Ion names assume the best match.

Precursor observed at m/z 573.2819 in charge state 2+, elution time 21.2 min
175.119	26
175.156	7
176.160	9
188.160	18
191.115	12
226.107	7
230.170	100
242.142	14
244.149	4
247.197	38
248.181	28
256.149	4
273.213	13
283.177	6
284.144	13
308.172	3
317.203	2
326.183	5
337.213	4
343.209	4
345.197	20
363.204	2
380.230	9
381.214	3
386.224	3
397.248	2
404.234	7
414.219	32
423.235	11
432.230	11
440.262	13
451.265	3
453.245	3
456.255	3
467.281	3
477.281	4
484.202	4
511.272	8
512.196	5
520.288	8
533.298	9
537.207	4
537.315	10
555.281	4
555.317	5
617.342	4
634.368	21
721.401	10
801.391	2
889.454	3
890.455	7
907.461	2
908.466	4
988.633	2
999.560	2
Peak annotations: y(1)+ (175.119), tag ion (230.170), a(1)+ (317.203), y(3)-NH3+ (326.183), y(3)+ (343.209), b(1)+ (345.197), PPPA internal (363.204), b(2)-H3PO4+ (414.219), y(4)-NH3+ (423.235), y(4)+ (440.262), a(2)+ (484.202), b(3)-H3PO4+ (511.272), b(2)+ (512.196), y(5)-NH3+ (520.288), y(5)+ (537.315), y(6)-NH3+ (617.342), y(6)+ (634.368)
Best match: [TMT6plex]-DS[Phospho]PPPPAR
Assignment confidence: very strong
Modified residues: a TMT 6/10/11-plex tag on the N-terminus and phosphorylation on S2
Chemical formula: C44[13C]4H78N12[15N]O17P
Mass error: +1.0 ppm
Matched intensity: 49%
Protein match: Serine/threonine-protein kinase PAK 4 (PAK4, O96013)
Position in protein: 103-110
Order taken from the database: P6-A7

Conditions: Sample species: Homo sapiens. Conditions of this sample: strain: SGBS; material: preadipocyte cells; extract: TiO2-enriched phosphopeptides; multiplexed conditions: control and GPR146 knockdown, 3 replicates each. The proteins underwent trypsin digestion. MS2 spectra: HCD, acquired on Orbitrap Fusion Lumos.